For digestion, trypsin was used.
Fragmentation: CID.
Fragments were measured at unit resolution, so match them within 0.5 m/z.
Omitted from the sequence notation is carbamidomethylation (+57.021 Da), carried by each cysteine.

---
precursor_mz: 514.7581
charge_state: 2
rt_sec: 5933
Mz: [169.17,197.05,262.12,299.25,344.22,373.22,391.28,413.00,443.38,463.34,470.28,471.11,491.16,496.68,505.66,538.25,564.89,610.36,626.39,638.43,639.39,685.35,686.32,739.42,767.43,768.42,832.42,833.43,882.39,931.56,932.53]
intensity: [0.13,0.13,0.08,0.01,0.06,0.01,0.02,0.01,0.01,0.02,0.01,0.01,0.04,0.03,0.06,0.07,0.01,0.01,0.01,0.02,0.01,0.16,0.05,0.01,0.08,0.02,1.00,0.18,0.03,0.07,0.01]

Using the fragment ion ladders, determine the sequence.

At charge 2+, a precursor m/z of 514.7581 gives a neutral mass of 1027.502 Da.

y-ion series, C-terminus onward, starting at 19.018 (water plus a proton):
y2 262.12: +243.10 = tentatively D + K/Q, or E + N, or G + W, or R + S, order unknown
y4 538.25: +276.13 = tentatively E + F, or E + M(+15.99), or L/I + Y, order unknown
y5 685.35: +147.10 = F
y6 832.42: +147.07 = F
y7 931.56: +99.14 = V
MH+ minus the last y ion: 96.95 = P

b ions read from the N-terminal end; the starting point is a proton (1.007):
b2 197.05: +196.04 = tentatively P + V, order unknown
b3 344.22: +147.17 = F
b4 491.16: +146.94 = F
b6 767.43: +276.27 = tentatively E + F, or E + M(+15.99), or L/I + Y, order unknown
b7 882.39: +114.96 = D
Difference between MH+ less water and the last b ion: 128.11 = K/Q

From these steps alone: PVFF[gap 276.27]D(K/Q).

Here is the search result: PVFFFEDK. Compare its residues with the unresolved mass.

FE accounts for the 276.27 gap (calc. 276.111).
Peptide mass: 1027.501 Da (calculated).

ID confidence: high, 99%
Assigned peaks:
  169.17 a_2
  197.05 b_2
  262.12 y_2
  344.22 b_3
  463.34 a_4
  491.16 b_4
  505.66 parent-18^2+
  538.25 y_4
  685.35 y_5
  686.32 y_5 isotope
  767.43 b_6
  768.42 b_6 isotope
  832.42 y_6
  833.43 y_6 isotope
  882.39 b_7
  931.56 y_7
  932.53 y_7 isotope